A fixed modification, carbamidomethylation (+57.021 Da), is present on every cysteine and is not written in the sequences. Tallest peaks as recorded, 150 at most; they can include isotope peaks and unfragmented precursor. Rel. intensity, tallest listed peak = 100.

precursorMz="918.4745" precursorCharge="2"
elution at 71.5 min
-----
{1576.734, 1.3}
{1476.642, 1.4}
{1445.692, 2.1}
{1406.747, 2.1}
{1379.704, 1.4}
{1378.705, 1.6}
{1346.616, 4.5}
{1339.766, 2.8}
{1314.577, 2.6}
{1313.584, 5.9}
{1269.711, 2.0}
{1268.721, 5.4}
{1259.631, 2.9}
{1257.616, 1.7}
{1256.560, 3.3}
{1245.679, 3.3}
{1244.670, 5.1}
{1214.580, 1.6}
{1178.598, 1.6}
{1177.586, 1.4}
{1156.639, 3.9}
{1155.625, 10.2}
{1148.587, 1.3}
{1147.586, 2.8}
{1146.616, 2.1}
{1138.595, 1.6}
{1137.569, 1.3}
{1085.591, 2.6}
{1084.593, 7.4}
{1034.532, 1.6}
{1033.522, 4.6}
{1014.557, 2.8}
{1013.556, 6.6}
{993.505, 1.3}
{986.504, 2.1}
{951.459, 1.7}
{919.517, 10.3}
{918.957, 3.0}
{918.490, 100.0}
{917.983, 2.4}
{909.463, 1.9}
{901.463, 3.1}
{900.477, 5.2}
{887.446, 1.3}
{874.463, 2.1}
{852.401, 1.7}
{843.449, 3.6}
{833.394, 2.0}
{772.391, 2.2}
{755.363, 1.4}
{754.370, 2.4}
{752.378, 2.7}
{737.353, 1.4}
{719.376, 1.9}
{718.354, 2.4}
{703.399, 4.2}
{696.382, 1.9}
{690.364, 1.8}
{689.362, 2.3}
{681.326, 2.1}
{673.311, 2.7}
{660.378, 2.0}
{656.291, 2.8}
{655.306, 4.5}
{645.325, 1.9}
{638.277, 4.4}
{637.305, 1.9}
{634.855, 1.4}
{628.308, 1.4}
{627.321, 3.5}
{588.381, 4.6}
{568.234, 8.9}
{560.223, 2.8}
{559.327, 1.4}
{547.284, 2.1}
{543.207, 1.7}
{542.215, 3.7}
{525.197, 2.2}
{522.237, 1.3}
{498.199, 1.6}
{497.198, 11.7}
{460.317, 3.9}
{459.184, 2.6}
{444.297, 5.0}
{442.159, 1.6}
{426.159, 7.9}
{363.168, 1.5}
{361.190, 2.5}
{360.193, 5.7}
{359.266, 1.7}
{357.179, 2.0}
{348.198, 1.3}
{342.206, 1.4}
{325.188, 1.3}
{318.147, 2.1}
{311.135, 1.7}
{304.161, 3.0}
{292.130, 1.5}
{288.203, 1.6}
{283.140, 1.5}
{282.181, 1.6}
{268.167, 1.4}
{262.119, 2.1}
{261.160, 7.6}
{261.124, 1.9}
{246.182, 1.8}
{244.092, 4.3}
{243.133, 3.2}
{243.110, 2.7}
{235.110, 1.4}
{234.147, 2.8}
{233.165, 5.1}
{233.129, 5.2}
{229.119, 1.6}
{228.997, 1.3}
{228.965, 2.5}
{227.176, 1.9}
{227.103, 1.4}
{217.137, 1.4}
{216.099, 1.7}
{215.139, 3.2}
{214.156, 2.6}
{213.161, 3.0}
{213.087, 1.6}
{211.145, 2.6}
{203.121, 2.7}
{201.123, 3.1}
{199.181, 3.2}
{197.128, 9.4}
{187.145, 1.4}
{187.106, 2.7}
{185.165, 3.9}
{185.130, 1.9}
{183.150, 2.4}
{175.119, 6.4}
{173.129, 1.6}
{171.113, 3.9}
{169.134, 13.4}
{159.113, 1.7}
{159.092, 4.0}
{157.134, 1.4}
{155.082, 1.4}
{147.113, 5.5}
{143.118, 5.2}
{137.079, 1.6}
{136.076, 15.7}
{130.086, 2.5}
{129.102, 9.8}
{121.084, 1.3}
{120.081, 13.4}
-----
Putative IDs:
  (-17.03)-QAGADAALAAGIFHDGVIR - 99%
Mods: cyclisation to pyroglutamate on the N-terminus; Calculated monoisotopic mass: 1834.9326 Da; Matched intensity: 21%; Backbone bonds with an ion: 13 of 18
Fragment ions:
120.081 → imm F
497.198 → b6
1155.625 → y11
568.234 → b7
426.159 → b5
1084.593 → y10
1013.556 → y9
175.119 → y1
1268.721 → y12
444.297 → y4
244.092 → int GAD
843.449 → y7
1259.631 → b14-H2O
1339.766 → y13
1014.557 → y9+i
1085.591 → y10+i
681.326 → b8
909.463 → precursor-H2O(2+)
696.382 → y6
311.135 → b4
288.203 → y2
1138.595 → y11-NH3
498.199 → b6+i
283.140 → a4
155.082 → a2
559.327 → y5
634.855 → y12(2+)
121.084 → imm F+i
993.505 → b12

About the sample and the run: Sample conditions: organism: Metallosphaera javensis; material: whole cells; treatment: none (host monoculture). Protein cleavage by trypsin. The instrument was Orbitrap Exploris 480, and the fragmentation method was HCD.